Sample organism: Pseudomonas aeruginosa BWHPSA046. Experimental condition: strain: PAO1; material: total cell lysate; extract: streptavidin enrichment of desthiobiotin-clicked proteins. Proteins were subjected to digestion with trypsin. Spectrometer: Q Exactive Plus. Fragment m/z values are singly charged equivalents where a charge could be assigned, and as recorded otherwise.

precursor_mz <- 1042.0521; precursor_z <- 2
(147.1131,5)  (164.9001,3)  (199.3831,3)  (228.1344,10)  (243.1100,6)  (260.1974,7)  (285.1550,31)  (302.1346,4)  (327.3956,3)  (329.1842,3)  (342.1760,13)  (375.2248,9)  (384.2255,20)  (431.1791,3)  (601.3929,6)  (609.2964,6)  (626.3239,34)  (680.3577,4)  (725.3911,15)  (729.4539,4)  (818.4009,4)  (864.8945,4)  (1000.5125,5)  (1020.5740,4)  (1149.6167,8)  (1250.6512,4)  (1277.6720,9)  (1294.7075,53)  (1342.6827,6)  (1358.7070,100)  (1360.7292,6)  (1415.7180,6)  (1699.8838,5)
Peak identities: 147.11 (y1), 260.20 (y2), 1358.71 (y13), 1699.88 (y16), 285.16 (b2), 384.23 (b3), 626.32 (b5), 725.39 (b6), 1294.71 (y13-64), 609.30 (b5-17), 228.13 (internal-QV), 243.11 (internal-NQ), 342.18 (internal-QVN)
Peptide: (cam)-VQVNQVPGGM(ox)ISNLANQLK [30%]; (cam)-VQVNQVP(ox)GGMISNLANQLK [5%]
The fragments leave the site open.
Precursor neutral mass: 2082.090 Da